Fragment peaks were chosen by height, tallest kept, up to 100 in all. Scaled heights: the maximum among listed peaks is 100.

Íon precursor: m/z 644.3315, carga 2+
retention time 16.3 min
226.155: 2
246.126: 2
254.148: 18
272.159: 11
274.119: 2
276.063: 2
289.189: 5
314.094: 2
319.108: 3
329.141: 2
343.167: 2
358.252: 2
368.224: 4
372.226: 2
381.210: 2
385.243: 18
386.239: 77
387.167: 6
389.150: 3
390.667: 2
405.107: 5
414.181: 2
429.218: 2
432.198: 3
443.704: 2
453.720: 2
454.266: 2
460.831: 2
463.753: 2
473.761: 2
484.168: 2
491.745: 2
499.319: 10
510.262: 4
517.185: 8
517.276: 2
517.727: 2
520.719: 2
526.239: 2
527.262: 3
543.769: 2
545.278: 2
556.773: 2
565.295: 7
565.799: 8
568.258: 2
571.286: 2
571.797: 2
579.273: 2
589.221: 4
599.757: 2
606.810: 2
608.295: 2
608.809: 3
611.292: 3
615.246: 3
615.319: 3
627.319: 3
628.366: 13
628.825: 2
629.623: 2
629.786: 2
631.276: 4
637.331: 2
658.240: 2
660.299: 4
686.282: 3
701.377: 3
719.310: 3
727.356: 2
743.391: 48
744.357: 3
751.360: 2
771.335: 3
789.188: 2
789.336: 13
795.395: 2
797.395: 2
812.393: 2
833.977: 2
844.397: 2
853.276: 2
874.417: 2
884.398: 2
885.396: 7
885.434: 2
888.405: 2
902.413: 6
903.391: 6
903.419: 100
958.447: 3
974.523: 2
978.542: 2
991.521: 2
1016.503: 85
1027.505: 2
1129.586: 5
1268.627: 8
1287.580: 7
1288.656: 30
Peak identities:
- y8, 903.419
- y9, 1016.503
- y4, 386.239
- y7, 743.391
- b4, 385.243
- b3-H2O, 254.148
- y6, 628.366
- b7, 789.336
- b3, 272.159
- y5, 499.319
- y10^2+i, 565.799
- y10^2, 565.295
- y8-H2O, 885.396
- b8, 902.413
- internal C[+57.0215]DE, 405.107
- y3, 289.189
- y10, 1129.586
- y4-H2O, 368.224
- b6, 660.299
- b5-H2O, 527.262
- b7-H2O, 771.335
- y11^2, 608.809
- internal LC[+57.0215]D, 389.150
- a5, 517.276
- y8-NH3^2, 443.704
- b5, 545.278
- internal LC[+57.0215], 274.119
- internal LC[+57.0215]-CO, 246.126
- internal C[+57.0215]D, 276.063
Sequence: ASILC[+57.0215]DEIPAAK
Certainty: 99%
Modifications: carbamidomethylation on C5
Theoretical neutral mass: 1286.6540 Da
Share of listed intensity explained: 69%
Protein: Transporter, hydrophobe/amphiphile efflux-1 (HAE1) family (Amuc_2030, B2UP69)
Species: Akkermansia muciniphila
Observed mass: 1286.648 Da
Stretches of unproven order: A10-K12

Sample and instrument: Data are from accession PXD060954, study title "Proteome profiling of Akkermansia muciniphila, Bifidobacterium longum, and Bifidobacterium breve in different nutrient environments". In terms of species, the sample is from Akkermansia muciniphila ATCC BAA-835. Recorded for this sample: strain: ATCC BAA-835; treatment: monoculture; medium: BHI base medium; material: cell pellet; time: 24 h. The peptides come from proteins digested with trypsin. Acquired on timsTOF Pro.